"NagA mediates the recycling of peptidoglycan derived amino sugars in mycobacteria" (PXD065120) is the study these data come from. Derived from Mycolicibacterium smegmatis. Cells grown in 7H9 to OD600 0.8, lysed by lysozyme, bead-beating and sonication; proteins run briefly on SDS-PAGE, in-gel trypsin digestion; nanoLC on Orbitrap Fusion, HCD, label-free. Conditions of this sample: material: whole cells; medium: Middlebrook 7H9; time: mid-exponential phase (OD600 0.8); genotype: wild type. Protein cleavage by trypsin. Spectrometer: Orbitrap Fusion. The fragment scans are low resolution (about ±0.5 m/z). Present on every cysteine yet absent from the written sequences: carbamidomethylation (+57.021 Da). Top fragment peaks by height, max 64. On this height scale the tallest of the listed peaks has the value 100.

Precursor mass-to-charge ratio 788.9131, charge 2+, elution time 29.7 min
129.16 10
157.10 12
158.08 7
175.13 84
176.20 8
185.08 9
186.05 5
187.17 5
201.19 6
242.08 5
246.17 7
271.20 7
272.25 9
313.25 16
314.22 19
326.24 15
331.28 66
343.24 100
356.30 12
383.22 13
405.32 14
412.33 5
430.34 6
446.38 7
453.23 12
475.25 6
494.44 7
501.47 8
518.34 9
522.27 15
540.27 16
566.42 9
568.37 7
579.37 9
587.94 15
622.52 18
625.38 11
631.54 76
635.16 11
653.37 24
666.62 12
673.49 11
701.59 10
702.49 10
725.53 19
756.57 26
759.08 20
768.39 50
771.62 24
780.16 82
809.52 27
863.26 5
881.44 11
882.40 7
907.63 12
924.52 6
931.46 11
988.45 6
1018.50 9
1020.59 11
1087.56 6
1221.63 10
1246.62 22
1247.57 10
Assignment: LSDSHLDIHIDRR
Confidence: 0.99
PTMs: none; Elemental formula: C66H109N23O22; Calculated mass: 1575.8118 Da; Precursor mass error: -0.1 ppm; Explained intensity: 57%; Backbone bonds with an ion: 11 of 12; Order not fixed by the main ion series: L1-S2
Fragment ions: 157.10 y1-H2O | 175.13 y1 | 201.19 b2 | 313.25 y2-H2O | 314.22 y2-NH3 | 331.28 y2 | 405.32 y6(2+) | 446.38 y3 | 522.27 b5-H2O | 540.27 b5 | 566.42 b10(2+) | 587.94 y9(2+) | 622.52 y10-H2O(2+) | 625.38 a6 | 631.54 y10(2+) | 653.37 b6 | 768.39 b7 | 780.16 precursor-H2O(2+) | 809.52 y6 | 881.44 b8 | 882.40 b8+i | 924.52 y7 | 1018.50 b9 | 1020.59 y8-NH3 | 1246.62 b11 | 1247.57 b11+i